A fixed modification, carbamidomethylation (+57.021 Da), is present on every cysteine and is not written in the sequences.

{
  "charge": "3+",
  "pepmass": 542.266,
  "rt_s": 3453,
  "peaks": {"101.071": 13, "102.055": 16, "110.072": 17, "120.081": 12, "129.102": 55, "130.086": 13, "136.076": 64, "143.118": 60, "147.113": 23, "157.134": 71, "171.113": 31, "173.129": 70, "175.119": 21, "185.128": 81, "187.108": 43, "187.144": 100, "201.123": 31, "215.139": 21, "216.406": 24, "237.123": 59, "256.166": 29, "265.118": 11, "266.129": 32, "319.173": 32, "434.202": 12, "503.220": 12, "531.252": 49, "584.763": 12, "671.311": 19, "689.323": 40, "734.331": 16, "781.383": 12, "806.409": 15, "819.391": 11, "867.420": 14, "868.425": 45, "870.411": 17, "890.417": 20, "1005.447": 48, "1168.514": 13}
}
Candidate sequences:
* YKN(+0.98)SLETVGTPDSGR, probability 0.70
* anything else, probability 0.30
Neutral mass: 1623.776 Da
Identified fragments: 136.076 is imm. Y, 531.252 is y5, 689.323 is y7, 319.173 is y3, 266.129 is y5²⁺, 175.119 is y1, 671.311 is y7-H2O, 102.055 is imm. E, 434.202 is y4, 819.391 is b7-H2O

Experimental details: Derived from Homo sapiens. Sample conditions: material: brain tissue; clinical group: idiopathic Parkinson's disease. Protein cleavage by trypsin. Fragmentation was carried out by HCD, with Q Exactive HF as the instrument.